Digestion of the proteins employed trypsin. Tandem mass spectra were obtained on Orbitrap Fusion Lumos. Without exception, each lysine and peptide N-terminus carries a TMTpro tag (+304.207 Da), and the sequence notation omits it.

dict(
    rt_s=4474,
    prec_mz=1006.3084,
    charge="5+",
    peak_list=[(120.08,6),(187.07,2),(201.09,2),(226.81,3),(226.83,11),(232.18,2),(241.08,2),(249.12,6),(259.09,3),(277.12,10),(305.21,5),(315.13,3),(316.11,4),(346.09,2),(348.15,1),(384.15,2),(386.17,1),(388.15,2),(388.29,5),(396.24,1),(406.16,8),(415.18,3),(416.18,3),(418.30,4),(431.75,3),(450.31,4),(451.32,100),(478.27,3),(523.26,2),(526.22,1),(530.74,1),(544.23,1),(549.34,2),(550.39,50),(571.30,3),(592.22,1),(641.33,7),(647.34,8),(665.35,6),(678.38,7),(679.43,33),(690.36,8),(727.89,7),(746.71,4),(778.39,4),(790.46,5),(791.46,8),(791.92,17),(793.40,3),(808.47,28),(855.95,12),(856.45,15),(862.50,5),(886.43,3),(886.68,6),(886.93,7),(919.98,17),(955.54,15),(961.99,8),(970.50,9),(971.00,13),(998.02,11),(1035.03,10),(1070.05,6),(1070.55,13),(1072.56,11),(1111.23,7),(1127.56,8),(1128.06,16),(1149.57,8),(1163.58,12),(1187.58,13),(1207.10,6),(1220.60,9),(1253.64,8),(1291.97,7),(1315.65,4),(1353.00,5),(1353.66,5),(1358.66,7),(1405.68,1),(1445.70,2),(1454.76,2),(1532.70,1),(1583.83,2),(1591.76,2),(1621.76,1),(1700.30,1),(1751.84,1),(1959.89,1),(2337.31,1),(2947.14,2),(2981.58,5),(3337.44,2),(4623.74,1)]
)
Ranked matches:
* LMEIAQQQHAQQQTAGADASANNAKDDDVVDAEFEEVK (prob. 0.90)
PTMs: only the fixed ones; Molecular formula: C194[13C]21H343N53[15N]6O76S; Explained intensity: 66%; Backbone bonds with an ion: 17 of 37; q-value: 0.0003; Observed mass: 5026.506 Da; Stretches of unproven order: Q6-A10, A15-A17, A19-E33
Peak labels:
  120.08 immonium F
  187.07 internal AD
  201.09 internal AE
  241.08 internal EE-H2O
  249.12 internal EF-CO
  259.09 internal EE
  277.12 internal EF
  305.21 tag ion
  315.13 internal AGAD
  316.11 internal DAE
  346.09 internal DDD
  348.15 internal AEF
  388.15 internal EFE-H2O
  406.16 internal EFE
  415.18 internal VDAE
  418.30 b1
  451.32 y1
  478.27 y5(2+)
  549.34 b2
  550.39 y2
  678.38 b3
  679.43 y3
  727.89 b10(2+)
  778.39 internal KDDD
  790.46 y4-H2O
  791.46 b4
  791.92 b11(2+)
  808.47 y4
  855.95 b12(2+)
  856.45 b12(2+) iso1
  862.50 b5
  919.98 b13(2+)
  955.54 y5
  961.99 b14-NH3(2+)
  970.50 b14(2+)
  971.00 b14(2+) iso1
  1070.05 b17(2+)
  1070.55 b17(2+) iso1
  1127.56 b18(2+)
  1128.06 b18(2+) iso1
  1454.76 b10